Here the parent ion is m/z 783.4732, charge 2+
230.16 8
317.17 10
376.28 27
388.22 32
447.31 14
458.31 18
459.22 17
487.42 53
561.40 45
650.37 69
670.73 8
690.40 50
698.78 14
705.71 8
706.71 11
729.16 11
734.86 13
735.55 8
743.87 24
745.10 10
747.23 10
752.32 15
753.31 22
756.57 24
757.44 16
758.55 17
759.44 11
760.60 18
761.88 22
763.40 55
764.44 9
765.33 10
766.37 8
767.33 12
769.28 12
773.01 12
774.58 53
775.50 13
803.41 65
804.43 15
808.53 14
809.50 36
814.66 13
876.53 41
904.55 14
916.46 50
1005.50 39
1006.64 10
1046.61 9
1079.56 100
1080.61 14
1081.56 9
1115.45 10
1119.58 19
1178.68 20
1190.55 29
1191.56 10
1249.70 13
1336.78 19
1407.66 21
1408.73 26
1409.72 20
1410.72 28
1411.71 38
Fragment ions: 376.28 (y1 +K(tmt)), 447.31 (y2 +A), 561.40 (y3 +N), 690.40 (y4 +E), 803.41 (y5 +I), 916.46 (y6 +I), 1079.56 (y7 +Y), 1178.68 (y8 +V), 1249.70 (y9 +A), 317.17 (b1 +(tmt)-S), 388.22 (b2 +A), 487.42 (b3 +V), 650.37 (b4 +Y), 763.40 (b5 +I), 876.53 (b6 +I), 1005.50 (b7 +E), 1119.58 (b8 +N), 1190.55 (b9 +A), 774.58 (parent-18^2), 764.44 (b5 iso1), 804.43 (y5 iso1), 1006.64 (b7 iso1), 1080.61 (y7 iso1), 1191.56 (b9 iso1)
Putative IDs: {"(tmt)-SAVYIIENAK(tmt)": 0.99}
Chemical formula: C66[13C]8H122N14[15N]2O20
Calculated monoisotopic mass: 1564.9230 Da
Precursor error: +5.6 ppm
Organism: Mus musculus
Measured neutral mass: 1564.932 Da

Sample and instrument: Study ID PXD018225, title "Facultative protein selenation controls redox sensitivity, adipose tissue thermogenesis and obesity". Origin (species): Mus musculus. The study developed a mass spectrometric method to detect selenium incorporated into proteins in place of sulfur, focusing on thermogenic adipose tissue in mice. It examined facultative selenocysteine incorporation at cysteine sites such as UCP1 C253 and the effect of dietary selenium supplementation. Enzyme: trypsin. Spectra from LTQ Orbitrap Velos, fragmentation method CID. Fragments were measured at unit resolution, so match them within 0.5 m/z.